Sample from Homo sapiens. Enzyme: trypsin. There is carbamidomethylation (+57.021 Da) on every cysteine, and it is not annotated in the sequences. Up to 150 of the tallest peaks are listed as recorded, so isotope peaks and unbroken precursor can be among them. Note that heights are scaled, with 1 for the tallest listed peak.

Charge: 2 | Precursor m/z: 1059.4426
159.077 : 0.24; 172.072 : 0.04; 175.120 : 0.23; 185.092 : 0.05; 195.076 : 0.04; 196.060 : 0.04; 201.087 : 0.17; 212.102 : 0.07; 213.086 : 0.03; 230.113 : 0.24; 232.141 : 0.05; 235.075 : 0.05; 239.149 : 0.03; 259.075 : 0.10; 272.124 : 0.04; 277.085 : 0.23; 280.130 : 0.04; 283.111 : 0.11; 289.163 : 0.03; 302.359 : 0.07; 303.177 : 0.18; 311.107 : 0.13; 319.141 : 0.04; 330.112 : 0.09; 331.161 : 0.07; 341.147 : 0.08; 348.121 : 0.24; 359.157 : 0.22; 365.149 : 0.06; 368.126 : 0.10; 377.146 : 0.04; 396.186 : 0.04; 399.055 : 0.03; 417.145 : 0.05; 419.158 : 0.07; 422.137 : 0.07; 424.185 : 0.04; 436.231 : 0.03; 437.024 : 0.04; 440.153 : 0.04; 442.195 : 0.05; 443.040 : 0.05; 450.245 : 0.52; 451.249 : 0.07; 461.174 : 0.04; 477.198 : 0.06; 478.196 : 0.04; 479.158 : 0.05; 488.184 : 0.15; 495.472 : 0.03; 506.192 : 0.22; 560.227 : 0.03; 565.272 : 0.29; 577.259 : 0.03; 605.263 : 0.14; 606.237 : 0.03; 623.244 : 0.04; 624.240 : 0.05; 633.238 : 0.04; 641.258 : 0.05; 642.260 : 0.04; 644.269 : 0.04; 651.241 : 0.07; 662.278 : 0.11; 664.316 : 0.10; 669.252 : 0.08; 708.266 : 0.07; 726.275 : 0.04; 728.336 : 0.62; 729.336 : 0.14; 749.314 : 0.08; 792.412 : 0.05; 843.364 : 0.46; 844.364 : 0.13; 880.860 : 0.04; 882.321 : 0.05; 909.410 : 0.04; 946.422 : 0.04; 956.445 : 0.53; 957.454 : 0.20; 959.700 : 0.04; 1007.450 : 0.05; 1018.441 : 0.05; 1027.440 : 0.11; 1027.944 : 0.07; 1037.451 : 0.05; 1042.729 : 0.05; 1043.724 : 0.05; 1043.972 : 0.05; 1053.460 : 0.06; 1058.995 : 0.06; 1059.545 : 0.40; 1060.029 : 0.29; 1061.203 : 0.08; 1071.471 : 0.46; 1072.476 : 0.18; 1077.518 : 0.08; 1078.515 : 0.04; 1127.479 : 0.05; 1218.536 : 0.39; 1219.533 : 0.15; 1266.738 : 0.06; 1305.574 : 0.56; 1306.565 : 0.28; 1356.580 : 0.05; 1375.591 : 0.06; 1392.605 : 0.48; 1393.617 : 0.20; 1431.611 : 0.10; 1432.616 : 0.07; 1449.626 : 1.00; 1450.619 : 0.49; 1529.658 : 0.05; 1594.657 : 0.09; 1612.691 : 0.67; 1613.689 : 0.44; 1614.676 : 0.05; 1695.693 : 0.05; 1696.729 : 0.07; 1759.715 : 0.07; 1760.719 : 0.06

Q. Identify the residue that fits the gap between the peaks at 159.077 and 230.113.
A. The gap amounts to 71.036; the matching residue is alanine (A) at residue mass 71.037.

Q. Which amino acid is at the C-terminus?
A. R, arginine.

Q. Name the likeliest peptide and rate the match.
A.
#1 SAAEM(ox)YGSSFDLDYDFQR (0.99)

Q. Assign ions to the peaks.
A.
y12+	1449.626
y13+	1612.691
y5+	728.336
y10+	1305.574
y7+	956.445
y3+	450.245
y12+ M+1	1450.619
y11+	1392.605
y6+	843.364
y8+	1071.471
y13+ M+1	1613.689
y9+	1218.536
y4+	565.272
internal AEM(ox)	348.121
b3+	230.113
b2+	159.077
internal EM(ox)	277.085
y1+	175.120
b5+	506.192
b4+	359.157
y11+ M+1	1393.617
y7+ M+1	957.454
y2+	303.177
y8+ M+1	1072.476
internal AE	201.087
y9+ M+1	1219.533
b5-H2O+	488.184
y5+ M+1	729.336
internal M(ox)Y	311.107
y6+ M+1	844.364
b7-CH4SO+	662.278
internal M(ox)Y-CO	283.111
p-CH4SO++	1027.440
y12-H2O+	1431.611
internal EM(ox)-H2O	259.075
internal M(ox)YG	368.126
internal AEM(ox)-H2O	330.112
b6+	669.252
b8-CH4SO+	749.314
b4-H2O+	341.147
y14+	1759.715
p-CH4SO++ M+1	1027.944
b3-H2O+	212.102
y3+ M+1	451.249
b7-H2O+	708.266
a4+	331.161
internal AAEM(ox)	419.158
b6-H2O+	651.241
y12-H2O+ M+1	1432.616
y14+ M+1	1760.719
y8-H2O+	1053.460
y11-NH3+	1375.591
a6+	641.258
b5-CH4SO+	442.195
b9-H2O+	882.321
a5+	478.196
b7+	726.275
internal AAE	272.124
a6+ M+1	642.260

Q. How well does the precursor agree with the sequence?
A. The error is +1.1 ppm relative to the theoretical m/z of 1059.4415.

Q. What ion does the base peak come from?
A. The peak at m/z 1449.626 is the ion y12+, which here means the last 12 residues (GSSFDLDYDFQR), charge 1+.

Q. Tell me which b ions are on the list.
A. b2, b3, b4, b5, b6 and b7.